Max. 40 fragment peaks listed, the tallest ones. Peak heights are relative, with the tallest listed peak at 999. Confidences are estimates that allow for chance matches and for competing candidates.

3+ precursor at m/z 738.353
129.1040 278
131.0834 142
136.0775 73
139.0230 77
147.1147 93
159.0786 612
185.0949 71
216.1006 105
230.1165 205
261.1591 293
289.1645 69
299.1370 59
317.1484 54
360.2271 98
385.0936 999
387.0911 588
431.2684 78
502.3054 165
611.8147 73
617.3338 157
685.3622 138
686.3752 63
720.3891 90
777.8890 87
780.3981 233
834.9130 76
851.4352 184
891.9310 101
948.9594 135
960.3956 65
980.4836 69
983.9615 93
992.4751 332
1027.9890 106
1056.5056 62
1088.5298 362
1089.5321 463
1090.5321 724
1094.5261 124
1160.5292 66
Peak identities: 147.1147 [y1 +K]; 261.1591 [y2 +N]; 131.0834 [y2 2+]; 360.2271 [y3 +V]; 431.2684 [y4 +A]; 502.3054 [y5 +A]; 617.3338 [y6 +D]; 780.3981 [y7 +Y]; 851.4352 [y8 +A]; 980.4836 [y9 +E]; 1094.5261 [y10 +N]; 611.8147 [y11 2+ +K]; 777.8890 [y14 2+ +GQF]; 834.9130 [y15 2+ +N]; 891.9310 [y16 2+ +N]; 948.9594 [y17 2+ +N]; 992.4751 [y18 2+ +S]; 1027.9890 [y19 2+ +A]; 1056.5056 [y20 2+ +G]; 159.0786 [b2 +TG]; 230.1165 [b3 +A]; 317.1484 [b4 +S]; 129.1040 [y1-H2O]; 983.9615 [y18-NH3 2+]; 299.1370 [b4-H2O]; 216.1006 [int GAS]; 136.0775 [Imm-Y]
Rank 1: TGASNNNGQFKNEAYDAAVNK [secure, 99%]
Modifications: none; Monoisotopic mass: 2212.0145 Da; Matched intensity: 52%; Observed mass: 2212.037 Da; Order not shown by the fragments: G8-F10

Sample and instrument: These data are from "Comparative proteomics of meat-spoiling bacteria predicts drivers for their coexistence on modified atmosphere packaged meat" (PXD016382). The sample: material: bacterial cells; medium: meat simulation medium; time: exponential growth phase. The digesting enzyme was trypsin. The fragmentation method was HCD, and the measurements were made on Q Exactive HF-X.